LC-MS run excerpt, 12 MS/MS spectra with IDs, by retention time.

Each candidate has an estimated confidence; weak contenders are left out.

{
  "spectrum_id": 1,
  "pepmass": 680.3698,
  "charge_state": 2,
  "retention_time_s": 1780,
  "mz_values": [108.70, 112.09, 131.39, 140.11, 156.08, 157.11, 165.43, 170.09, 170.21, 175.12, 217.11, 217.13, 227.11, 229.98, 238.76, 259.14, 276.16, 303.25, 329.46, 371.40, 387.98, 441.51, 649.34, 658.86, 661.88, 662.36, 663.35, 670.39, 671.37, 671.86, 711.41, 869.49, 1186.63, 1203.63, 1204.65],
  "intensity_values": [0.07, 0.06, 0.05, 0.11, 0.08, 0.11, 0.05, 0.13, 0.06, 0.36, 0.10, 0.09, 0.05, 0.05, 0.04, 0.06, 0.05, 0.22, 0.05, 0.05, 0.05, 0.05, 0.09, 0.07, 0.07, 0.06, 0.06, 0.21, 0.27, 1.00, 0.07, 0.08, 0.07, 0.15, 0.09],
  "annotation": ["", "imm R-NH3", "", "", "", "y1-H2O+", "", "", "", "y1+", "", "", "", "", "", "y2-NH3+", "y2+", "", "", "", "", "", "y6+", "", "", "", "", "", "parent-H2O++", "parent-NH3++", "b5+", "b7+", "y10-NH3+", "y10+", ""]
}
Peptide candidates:
1. RQIK(prop)ESASQTR, probability 0.90
Precursor error: -1.2 ppm
Bonds covered: 5 of 10

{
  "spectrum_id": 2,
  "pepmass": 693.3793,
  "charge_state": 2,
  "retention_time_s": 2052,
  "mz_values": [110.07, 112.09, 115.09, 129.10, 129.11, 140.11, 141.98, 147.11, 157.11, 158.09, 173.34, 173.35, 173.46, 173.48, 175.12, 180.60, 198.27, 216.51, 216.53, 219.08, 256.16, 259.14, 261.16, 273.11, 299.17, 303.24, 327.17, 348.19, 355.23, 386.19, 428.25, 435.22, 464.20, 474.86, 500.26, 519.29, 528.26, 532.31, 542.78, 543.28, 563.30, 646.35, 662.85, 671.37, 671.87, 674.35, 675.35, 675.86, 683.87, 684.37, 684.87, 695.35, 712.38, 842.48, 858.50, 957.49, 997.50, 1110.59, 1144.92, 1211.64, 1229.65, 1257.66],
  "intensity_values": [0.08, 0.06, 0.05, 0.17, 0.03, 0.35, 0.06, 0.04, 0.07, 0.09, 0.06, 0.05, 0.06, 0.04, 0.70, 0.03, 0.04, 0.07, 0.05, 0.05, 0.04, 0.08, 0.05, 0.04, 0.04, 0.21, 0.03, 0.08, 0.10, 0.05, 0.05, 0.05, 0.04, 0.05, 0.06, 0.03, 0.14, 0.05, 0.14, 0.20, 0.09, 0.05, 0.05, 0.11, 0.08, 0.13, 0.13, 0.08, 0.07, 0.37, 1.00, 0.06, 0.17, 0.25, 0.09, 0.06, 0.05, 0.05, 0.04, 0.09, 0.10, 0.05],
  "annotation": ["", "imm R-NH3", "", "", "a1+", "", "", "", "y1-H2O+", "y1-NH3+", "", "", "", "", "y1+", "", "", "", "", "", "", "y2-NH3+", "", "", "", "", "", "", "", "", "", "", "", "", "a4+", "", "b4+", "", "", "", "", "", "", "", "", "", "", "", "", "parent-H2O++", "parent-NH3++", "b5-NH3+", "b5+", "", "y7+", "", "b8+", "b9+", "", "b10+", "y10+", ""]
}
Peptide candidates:
1. RNQEK(prop)PSTLTR, probability 0.90
Precursor error: +1.3 ppm
Bonds covered: 6 of 10

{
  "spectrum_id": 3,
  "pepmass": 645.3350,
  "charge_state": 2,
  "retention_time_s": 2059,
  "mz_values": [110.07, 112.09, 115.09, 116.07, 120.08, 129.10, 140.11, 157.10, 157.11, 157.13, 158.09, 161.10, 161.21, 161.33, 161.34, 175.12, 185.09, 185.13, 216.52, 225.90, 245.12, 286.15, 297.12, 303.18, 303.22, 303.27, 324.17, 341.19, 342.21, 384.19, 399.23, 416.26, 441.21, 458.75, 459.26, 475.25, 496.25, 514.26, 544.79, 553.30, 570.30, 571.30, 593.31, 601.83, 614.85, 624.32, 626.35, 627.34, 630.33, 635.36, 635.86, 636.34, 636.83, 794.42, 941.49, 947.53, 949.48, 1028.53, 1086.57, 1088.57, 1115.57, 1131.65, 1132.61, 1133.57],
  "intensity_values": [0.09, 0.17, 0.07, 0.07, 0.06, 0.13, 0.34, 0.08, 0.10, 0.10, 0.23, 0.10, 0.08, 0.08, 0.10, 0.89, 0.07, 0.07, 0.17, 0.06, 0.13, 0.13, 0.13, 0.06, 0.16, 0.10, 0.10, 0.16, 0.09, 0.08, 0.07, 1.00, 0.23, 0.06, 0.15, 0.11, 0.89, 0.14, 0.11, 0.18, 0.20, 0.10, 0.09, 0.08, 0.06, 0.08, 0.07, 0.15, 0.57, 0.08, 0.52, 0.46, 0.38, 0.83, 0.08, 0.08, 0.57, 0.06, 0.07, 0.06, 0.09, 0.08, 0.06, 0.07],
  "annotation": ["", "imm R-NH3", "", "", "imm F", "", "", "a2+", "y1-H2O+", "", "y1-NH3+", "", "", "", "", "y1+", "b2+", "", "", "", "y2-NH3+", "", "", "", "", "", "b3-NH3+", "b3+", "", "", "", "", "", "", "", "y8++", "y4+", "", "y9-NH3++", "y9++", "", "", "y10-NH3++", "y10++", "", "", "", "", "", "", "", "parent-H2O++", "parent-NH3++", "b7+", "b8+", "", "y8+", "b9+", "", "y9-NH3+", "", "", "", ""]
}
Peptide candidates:
1. SPRPK(prop)GDFSSR, probability 0.90
Precursor error: +2.4 ppm
Bonds covered: 7 of 10

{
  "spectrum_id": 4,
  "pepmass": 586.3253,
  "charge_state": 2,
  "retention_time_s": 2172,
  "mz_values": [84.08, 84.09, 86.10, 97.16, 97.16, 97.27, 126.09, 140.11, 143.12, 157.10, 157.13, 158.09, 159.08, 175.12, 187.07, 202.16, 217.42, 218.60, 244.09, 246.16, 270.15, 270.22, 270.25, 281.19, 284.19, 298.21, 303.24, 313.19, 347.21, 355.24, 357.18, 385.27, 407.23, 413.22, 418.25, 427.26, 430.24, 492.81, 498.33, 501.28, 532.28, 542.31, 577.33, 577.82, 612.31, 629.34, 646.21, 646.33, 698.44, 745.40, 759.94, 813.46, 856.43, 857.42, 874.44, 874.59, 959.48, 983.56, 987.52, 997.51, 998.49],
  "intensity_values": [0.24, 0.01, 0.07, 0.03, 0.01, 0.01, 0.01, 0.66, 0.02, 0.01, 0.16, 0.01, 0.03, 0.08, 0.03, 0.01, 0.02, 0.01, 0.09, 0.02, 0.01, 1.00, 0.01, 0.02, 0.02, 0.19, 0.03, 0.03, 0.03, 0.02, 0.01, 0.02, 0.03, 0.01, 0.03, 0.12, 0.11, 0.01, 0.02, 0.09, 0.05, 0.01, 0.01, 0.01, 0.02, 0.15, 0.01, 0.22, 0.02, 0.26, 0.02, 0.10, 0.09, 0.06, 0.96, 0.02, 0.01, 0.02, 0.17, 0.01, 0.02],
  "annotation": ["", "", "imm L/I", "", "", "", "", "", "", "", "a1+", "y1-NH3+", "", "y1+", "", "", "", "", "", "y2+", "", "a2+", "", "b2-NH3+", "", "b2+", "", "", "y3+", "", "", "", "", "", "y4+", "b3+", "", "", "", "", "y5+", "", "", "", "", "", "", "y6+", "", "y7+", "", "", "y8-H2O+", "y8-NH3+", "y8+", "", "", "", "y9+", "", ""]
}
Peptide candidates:
1. K(prop)IEVNNATAR, probability 0.90
Precursor error: +0.3 ppm
Bonds covered: 9 of 9

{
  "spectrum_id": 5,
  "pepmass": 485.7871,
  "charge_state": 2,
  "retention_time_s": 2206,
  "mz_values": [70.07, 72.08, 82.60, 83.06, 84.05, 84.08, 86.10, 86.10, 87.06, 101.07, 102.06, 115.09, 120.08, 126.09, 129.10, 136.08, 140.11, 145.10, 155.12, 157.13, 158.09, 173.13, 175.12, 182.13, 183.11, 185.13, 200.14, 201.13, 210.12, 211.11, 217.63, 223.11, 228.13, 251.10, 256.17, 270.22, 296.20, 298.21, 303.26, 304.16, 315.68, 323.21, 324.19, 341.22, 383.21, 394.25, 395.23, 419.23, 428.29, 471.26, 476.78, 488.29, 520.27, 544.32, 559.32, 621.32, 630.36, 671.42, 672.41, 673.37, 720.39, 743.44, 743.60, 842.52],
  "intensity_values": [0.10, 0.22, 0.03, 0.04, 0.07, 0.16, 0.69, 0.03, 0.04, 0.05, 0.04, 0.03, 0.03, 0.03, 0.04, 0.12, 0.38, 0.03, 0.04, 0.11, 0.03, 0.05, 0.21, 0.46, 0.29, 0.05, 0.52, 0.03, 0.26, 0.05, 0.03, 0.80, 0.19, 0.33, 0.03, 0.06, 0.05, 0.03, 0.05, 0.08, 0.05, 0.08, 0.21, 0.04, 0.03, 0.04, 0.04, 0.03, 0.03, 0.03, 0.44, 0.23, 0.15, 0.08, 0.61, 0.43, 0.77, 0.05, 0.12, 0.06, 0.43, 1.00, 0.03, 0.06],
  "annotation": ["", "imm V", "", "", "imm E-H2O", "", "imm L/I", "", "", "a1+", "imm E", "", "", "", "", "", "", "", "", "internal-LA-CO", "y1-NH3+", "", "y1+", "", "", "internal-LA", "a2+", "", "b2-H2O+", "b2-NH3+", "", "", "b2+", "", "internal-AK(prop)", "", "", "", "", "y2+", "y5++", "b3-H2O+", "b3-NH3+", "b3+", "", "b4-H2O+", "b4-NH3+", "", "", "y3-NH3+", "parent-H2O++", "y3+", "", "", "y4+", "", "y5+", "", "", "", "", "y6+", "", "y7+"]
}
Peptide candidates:
1. QVLAAK(prop)ER, probability 0.90
Precursor error: -1.1 ppm
Bonds covered: 7 of 7

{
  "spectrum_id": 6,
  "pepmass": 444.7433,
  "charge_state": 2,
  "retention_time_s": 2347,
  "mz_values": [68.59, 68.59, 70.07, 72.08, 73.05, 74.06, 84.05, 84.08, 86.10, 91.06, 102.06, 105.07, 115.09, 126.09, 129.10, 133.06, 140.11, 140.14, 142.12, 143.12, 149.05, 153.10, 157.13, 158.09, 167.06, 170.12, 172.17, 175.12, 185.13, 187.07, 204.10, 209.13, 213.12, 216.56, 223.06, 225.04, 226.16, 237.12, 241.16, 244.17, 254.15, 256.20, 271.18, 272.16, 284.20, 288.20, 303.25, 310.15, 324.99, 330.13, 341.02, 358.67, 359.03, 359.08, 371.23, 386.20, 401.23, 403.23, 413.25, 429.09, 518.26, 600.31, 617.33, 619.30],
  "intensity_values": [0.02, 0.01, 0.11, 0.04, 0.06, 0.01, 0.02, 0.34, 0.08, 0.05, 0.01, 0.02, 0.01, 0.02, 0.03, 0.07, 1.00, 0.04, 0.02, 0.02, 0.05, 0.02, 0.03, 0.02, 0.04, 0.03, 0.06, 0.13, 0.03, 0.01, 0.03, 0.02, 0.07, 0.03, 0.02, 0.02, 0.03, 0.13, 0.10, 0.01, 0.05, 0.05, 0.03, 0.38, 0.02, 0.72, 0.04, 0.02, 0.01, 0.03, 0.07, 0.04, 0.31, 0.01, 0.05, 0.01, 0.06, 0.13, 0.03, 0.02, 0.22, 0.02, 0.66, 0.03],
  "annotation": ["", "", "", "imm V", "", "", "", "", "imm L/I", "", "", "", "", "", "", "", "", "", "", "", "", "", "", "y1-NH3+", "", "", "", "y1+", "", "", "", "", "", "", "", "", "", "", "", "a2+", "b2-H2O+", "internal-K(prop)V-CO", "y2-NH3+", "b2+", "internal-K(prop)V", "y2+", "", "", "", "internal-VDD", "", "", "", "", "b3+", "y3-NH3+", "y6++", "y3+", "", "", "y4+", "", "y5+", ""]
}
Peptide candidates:
1. SK(prop)VDDLR, probability 0.90
Precursor error: +0.9 ppm
Bonds covered: 6 of 6

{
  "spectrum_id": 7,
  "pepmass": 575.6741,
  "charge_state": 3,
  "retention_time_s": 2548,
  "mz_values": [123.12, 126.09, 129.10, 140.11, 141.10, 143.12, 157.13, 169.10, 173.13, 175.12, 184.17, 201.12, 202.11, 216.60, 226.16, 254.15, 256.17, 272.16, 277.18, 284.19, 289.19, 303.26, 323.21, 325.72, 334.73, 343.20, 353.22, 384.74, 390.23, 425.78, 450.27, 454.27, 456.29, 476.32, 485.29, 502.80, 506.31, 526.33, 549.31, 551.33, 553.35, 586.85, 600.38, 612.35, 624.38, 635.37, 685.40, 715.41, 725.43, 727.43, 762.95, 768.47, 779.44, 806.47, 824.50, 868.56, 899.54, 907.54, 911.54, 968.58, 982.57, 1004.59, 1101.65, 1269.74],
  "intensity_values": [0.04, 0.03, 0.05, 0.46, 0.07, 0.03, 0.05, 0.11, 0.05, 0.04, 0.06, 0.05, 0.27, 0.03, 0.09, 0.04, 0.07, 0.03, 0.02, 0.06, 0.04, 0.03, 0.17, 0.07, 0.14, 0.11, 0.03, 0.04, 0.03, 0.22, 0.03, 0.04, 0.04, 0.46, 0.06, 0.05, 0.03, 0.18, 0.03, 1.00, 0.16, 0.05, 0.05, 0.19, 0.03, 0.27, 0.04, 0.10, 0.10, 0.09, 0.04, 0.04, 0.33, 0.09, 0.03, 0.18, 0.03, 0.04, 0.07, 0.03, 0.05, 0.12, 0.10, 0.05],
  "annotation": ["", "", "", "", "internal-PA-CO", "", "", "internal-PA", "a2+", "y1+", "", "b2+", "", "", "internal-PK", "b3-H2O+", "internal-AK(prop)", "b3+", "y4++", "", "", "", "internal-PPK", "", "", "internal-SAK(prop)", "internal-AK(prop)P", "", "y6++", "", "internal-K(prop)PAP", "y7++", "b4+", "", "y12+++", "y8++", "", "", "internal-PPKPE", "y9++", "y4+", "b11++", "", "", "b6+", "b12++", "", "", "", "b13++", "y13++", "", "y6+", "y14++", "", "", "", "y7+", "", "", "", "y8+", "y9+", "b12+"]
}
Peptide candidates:
1. LSAK(prop)PAPPKPEPK(prop)PR, probability 0.90
Precursor error: +1.1 ppm
Bonds covered: 12 of 14

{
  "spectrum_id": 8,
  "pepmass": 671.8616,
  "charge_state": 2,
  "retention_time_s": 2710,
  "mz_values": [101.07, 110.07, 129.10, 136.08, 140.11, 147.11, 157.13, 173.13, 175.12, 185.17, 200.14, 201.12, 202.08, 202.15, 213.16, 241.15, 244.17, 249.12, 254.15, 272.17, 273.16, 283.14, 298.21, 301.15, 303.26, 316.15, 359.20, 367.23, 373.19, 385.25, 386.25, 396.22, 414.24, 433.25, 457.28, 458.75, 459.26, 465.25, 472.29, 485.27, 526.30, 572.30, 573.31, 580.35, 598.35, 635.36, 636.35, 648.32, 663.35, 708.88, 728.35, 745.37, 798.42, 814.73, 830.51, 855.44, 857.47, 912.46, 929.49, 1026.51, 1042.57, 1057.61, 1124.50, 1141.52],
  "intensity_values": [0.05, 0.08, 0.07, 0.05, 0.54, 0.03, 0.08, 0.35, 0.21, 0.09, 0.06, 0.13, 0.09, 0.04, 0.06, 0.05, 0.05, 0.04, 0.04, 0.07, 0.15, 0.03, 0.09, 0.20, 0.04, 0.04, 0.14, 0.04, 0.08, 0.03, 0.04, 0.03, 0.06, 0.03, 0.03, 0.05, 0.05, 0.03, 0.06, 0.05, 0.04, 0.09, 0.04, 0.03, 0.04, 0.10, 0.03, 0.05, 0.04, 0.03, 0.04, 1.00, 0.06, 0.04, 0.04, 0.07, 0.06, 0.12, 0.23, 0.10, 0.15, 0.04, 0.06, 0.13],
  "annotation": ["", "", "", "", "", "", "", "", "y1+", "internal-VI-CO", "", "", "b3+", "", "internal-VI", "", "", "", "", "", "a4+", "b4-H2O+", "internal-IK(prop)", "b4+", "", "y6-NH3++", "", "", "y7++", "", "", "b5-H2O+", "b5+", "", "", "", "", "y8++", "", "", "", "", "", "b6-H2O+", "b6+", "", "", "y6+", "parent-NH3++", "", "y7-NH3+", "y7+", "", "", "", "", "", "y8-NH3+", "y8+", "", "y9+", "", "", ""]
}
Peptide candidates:
1. SGGVIK(prop)PPAMSSR, probability 0.90
Precursor error: +0.9 ppm
Bonds covered: 6 of 12

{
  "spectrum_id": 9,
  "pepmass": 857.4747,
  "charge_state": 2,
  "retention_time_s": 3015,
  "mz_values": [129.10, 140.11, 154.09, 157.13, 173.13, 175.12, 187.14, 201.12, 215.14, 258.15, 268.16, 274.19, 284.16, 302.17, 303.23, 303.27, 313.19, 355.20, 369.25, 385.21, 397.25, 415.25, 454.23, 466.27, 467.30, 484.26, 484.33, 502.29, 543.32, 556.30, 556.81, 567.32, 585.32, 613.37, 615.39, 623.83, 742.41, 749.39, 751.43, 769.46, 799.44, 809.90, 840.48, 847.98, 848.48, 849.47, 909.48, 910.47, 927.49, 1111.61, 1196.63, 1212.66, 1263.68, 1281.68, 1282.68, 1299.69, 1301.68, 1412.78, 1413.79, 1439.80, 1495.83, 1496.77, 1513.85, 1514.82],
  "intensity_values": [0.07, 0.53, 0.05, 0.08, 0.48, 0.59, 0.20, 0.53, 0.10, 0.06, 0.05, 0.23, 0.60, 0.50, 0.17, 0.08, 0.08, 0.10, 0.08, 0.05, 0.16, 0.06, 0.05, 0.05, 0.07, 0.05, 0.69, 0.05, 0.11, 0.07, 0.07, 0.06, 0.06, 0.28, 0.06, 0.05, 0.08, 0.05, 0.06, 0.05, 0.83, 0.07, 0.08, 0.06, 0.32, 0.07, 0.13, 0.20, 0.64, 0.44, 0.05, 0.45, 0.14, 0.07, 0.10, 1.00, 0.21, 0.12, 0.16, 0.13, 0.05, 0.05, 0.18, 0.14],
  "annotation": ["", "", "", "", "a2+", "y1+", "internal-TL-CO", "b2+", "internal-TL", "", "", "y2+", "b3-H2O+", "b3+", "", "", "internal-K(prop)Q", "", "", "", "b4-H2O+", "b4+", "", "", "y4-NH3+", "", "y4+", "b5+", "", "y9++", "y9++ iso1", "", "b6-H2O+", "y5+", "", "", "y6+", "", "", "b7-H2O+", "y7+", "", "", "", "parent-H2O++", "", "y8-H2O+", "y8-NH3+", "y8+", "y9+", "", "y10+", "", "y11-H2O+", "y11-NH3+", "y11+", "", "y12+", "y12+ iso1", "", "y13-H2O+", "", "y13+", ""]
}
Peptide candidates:
1. TVTLSTK(prop)QGEEPLVR, probability 0.90
Precursor error: +2.3 ppm
Bonds covered: 12 of 14

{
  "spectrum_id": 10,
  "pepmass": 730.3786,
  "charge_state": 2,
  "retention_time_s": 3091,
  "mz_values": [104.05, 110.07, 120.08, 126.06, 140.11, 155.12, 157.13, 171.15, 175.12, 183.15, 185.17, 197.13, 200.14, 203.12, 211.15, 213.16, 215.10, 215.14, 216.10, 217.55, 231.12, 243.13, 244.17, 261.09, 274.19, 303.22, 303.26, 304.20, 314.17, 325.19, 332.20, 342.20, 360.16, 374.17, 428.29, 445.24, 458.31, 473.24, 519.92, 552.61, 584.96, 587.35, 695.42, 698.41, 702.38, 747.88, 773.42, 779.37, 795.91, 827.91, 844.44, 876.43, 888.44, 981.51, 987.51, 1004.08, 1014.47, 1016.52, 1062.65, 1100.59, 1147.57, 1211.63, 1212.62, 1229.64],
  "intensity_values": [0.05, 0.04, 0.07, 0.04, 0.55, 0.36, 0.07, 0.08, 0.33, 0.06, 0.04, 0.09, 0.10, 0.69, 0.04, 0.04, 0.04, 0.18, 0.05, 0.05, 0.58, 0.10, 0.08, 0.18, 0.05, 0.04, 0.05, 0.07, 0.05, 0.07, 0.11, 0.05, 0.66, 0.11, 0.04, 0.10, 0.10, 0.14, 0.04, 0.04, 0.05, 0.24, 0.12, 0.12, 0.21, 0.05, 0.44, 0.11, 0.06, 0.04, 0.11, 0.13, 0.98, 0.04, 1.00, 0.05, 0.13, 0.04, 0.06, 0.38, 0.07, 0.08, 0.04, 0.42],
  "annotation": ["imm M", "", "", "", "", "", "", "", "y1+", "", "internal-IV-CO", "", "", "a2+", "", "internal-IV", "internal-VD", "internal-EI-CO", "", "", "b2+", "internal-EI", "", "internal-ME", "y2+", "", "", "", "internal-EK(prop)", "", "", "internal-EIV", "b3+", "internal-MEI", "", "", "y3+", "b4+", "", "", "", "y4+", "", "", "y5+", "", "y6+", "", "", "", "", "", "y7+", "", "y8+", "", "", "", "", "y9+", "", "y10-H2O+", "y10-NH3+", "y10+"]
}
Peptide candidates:
1. VMEIVDADEK(prop)VR, probability 0.90
Precursor error: +2.6 ppm
Bonds covered: 10 of 11

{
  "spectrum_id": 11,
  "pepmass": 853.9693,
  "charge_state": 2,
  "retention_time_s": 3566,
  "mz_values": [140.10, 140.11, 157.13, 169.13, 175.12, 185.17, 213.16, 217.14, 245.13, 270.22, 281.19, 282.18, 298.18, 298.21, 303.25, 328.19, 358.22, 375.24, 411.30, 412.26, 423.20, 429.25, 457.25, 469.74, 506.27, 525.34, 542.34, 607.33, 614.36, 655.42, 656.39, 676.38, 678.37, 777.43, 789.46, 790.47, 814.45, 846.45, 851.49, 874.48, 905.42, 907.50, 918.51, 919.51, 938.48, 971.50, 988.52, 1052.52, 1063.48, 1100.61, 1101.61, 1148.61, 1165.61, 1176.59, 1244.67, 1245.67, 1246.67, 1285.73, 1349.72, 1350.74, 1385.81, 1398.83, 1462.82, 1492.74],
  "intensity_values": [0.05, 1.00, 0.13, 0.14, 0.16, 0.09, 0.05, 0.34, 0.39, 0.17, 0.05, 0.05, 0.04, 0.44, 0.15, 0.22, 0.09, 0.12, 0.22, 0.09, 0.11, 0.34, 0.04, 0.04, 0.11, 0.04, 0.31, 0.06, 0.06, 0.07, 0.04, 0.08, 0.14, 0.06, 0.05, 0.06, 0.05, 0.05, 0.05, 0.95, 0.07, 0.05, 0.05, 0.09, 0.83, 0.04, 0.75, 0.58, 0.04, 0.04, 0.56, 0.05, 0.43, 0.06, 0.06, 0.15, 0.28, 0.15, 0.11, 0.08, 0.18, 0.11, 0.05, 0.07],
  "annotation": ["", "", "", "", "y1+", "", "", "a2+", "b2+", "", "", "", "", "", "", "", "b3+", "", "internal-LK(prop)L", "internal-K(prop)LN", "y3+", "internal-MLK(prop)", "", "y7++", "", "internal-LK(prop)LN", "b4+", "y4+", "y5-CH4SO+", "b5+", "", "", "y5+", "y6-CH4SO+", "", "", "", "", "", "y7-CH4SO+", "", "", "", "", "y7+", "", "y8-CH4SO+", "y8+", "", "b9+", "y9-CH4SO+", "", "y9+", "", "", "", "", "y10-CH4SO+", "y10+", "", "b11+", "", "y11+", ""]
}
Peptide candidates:
1. IMLK(prop)LNPYAK(prop)TM(ox)R, probability 0.90
Precursor error: -1.1 ppm
Bonds covered: 10 of 12

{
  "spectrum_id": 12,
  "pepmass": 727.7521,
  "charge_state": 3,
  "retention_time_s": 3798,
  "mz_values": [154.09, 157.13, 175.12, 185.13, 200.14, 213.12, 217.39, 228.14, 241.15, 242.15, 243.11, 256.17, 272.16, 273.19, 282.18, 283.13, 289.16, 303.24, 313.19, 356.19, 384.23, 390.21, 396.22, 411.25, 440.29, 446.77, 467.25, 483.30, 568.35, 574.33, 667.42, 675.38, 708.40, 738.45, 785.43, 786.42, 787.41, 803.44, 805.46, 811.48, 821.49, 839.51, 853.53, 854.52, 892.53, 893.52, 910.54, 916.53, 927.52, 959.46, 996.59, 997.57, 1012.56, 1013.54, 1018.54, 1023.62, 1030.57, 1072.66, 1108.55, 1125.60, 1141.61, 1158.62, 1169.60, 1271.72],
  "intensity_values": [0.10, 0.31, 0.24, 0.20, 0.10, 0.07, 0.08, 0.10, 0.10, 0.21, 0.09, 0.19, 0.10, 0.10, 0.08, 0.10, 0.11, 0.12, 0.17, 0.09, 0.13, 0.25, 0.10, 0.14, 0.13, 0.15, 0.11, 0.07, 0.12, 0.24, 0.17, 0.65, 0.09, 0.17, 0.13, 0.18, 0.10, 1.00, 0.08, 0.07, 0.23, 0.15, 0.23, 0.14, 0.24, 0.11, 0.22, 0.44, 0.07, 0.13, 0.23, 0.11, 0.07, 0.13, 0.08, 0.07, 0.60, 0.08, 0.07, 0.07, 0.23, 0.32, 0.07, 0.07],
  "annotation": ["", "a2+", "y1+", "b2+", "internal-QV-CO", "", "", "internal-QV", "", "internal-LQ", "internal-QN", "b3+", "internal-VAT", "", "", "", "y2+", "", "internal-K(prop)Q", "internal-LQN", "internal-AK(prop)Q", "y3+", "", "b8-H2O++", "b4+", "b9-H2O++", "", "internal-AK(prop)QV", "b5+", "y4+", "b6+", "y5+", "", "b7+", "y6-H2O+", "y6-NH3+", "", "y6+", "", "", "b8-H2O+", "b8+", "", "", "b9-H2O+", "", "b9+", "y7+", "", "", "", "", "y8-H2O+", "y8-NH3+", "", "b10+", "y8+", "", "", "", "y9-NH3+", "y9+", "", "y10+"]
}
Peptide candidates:
1. ALAK(prop)QVATALQNLQTK(prop)TNR, probability 0.90
Precursor error: +3.1 ppm
Bonds covered: 17 of 18

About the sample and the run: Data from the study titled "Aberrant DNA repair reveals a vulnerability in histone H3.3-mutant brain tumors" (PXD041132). Source organism: Homo sapiens. Experimental condition: strain: U2OS; material: cells (histone gel bands from total extract). Digestion enzyme: trypsin. Instrument: Q Exactive HF, HCD.